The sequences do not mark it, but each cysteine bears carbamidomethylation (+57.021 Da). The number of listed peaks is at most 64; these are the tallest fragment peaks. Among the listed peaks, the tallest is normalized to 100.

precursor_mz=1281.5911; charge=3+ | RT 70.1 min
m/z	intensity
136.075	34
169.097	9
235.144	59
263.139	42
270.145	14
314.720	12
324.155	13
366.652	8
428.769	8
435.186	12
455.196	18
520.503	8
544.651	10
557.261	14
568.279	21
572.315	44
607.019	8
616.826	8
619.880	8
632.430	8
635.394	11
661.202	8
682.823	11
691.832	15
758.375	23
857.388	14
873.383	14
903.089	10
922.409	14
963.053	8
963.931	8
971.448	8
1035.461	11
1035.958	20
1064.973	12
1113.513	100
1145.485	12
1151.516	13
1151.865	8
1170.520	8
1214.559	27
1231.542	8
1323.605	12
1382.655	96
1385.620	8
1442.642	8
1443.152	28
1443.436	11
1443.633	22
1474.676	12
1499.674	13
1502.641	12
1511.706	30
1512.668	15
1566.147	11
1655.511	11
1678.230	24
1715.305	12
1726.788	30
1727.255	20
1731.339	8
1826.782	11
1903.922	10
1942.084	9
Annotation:
m/z 572.315: y5
m/z 758.375: y7 +GE
m/z 1113.513: y10 +PEE
m/z 557.261: y10^2
m/z 1214.559: y11 +T
m/z 1382.655: y13 +PA
m/z 691.832: y13^2
m/z 1511.706: y14 +E
m/z 971.448: y18^2
m/z 1443.152: y26^2
m/z 1499.674: y27^2 +I
m/z 1678.230: y30^2 +PEM
m/z 1726.788: y31^2 +P
m/z 1151.516: y31^3
m/z 263.139: b2 +YV
m/z 682.823: y13-H2O^2
m/z 1035.958: y19-H2O^2
m/z 568.279: b5-NH3
m/z 235.144: a2
m/z 169.097: PA internal
m/z 270.145: PAT internal
m/z 324.155: PPE internal
m/z 455.196: PPEM internal
m/z 136.075: immonium Y
Interpretation: YVQPPEMIGPMRPEQ(+0.98)FSDEVEPATPEEGEPATQR
Reliability: probable, 85%
Lower-ranked matches: YVEPPEMIGPMRPEQFSDEVEPATPEEGEPATQR, outside chance, 5%
Mods: deamidation on Q15 | Molecular formula: C166H252N42O59S2 | Calculated monoisotopic mass: 3841.7451 Da | Explained intensity: 62% | Cleavages seen: 12 of 33 | Measured neutral mass: 3841.751 Da | Order not shown by the fragments: Y1-V2, P5-M7, G9-F16, S17-V20, P22-A23, P25-E27, G28-E29, P30-R34

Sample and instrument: The sample analysed here came from Homo sapiens. Sample details: clinical group: histologically normal; time: adult; material: testis; extract: basic reversed-phase peptide fractionation; method: basic reversed-phase fractionation, LTQ Orbitrap Elite; fraction: 06. Protein cleavage by trypsin. Fragmentation was done with HCD.